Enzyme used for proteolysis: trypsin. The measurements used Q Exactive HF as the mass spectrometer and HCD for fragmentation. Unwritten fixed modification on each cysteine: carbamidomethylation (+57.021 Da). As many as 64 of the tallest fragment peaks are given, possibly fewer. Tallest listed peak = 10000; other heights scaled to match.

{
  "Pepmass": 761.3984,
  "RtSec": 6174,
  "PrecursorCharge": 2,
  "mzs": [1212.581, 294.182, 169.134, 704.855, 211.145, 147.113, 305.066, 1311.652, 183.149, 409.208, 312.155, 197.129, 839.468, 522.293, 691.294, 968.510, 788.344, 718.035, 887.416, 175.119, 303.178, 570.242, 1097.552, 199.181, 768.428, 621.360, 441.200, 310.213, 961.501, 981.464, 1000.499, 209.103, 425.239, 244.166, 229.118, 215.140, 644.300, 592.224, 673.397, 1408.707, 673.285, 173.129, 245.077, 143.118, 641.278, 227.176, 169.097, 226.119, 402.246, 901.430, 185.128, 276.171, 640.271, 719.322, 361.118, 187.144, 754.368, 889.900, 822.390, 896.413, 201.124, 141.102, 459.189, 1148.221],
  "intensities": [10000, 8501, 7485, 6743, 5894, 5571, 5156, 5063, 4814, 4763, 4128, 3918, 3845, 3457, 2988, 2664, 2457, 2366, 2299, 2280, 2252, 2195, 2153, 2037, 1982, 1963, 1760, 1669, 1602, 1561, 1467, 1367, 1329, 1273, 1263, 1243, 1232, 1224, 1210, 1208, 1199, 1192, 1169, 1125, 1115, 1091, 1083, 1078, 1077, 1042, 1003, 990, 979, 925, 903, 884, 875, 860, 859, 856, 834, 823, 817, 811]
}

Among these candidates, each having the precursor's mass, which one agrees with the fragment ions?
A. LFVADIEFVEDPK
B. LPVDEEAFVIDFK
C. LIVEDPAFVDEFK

B
b and y ions matched in the spectrum: 4 for A, 19 for B and 5 for C.

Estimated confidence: 99%
Ions assigned:
- 1212.581: y10
- 294.182: y2
- 169.134: internal PV-CO
- 704.855: y12(2+)
- 211.145: b2
- 147.113: y1
- 1311.652: y11
- 183.149: a2
- 409.208: y3
- 312.155: internal PVD
- 197.129: internal PV
- 839.468: y7
- 522.293: y4
- 968.510: y8
- 570.242: internal PVDEE
- 1097.552: y9
- 768.428: y6
- 621.360: y5
- 441.200: internal PVDE
- 310.213: b3
- 1000.499: b9
- 425.239: b4
- 229.118: internal ID
- 1408.707: y12
- 245.077: internal DE
- 641.278: internal PVDEEA
- 901.430: b8
- 276.171: y2-H2O
- 754.368: b7
- 201.124: internal ID-CO